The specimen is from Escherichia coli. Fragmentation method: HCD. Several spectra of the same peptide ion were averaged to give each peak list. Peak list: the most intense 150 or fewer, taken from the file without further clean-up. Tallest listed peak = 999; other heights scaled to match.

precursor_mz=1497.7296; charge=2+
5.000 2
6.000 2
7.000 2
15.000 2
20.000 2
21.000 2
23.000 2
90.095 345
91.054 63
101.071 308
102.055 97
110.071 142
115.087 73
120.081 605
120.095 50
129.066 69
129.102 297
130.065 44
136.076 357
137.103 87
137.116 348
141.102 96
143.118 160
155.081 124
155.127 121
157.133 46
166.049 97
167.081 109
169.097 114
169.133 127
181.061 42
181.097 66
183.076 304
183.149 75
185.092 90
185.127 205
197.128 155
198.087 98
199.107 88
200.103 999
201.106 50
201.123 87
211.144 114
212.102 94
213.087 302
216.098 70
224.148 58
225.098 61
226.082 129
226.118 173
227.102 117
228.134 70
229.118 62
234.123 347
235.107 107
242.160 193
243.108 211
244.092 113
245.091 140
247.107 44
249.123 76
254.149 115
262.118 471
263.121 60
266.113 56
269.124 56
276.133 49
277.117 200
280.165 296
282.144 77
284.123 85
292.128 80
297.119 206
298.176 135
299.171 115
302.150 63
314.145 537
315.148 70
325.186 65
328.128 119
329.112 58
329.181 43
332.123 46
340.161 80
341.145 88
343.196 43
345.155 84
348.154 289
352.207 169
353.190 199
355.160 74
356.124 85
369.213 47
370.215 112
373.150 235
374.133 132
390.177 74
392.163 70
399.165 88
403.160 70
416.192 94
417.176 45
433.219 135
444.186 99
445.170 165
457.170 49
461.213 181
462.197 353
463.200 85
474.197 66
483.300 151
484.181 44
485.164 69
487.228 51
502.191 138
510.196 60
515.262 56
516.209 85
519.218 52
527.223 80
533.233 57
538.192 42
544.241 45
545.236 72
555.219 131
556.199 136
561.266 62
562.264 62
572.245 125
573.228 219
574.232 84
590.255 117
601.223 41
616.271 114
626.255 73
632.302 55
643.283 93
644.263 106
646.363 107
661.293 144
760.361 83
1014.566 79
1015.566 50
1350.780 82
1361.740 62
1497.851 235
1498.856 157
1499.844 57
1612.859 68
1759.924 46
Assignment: AQNFEAVAQYQ(deam)FDFGLRPSLAYLQ(deam)SK(deam)
Est. probability: 20%
Alternatives: AQNFEAVAQ(deam)YQFDFGLRPSLAYLQ(deam)SK(deam) - 20%; AQNFEAVAQ(deam)YQ(deam)FDFGLRPSLAYLQSK(deam) - 15%; other - 45%
Fragment assignments (top candidate):
  101.071 imm(Q)
  102.055 imm(E)
  120.081 imm(F)
  136.076 imm(Y)
  183.076 b2-NH3
  200.103 b2
  201.106 b2 M+1
  280.165 int. PSL-H2O
  297.119 b3-NH3
  298.176 int. PSL
  299.171 int. VAQ
  314.145 b3
  315.148 b3 M+1
  348.154 int. FEA
  369.213 int. PSLA
  390.177 int. QNF
  433.219 a4
  444.186 b4-NH3
  461.213 b4
  462.197 int. NFEA
  463.200 int. NFEA M+1
  519.218 int. QNFE
  562.264 a5
  572.245 b5-H2O
  573.228 b5-NH3
  574.232 b5-NH3 M+1
  590.255 b5
  643.283 b6-H2O
  644.263 b6-NH3
  661.293 b6
  760.361 b7